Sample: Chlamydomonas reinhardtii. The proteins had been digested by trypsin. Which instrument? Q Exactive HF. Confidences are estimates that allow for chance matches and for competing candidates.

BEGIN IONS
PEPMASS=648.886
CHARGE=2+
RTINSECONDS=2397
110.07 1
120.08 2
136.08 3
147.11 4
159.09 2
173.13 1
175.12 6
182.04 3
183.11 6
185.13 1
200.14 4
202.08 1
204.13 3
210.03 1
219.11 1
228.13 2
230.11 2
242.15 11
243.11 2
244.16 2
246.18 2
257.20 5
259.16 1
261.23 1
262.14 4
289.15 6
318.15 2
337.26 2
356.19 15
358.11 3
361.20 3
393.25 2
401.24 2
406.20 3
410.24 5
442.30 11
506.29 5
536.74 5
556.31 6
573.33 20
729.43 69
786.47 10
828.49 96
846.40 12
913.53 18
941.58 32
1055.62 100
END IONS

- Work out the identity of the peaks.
  y1 +R 175.12 | y5 573.33 | y7 +GV 729.43 | y8 +V 828.49 | y9 +I 941.58 | y10 +N 1055.62 | b2 +LQ 242.15 | b3 +N 356.19 | y5-NH3 556.31 | internal-NI-CO 200.14 | internal-NI 228.13 | internal-QN 243.11

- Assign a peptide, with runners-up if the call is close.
  LQNIVGVPTSIR (99%)

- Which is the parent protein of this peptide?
  ribose-5-phosphate isomerase (CHLRE_03g187450v5, A8IRQ1), residues 78 to 89.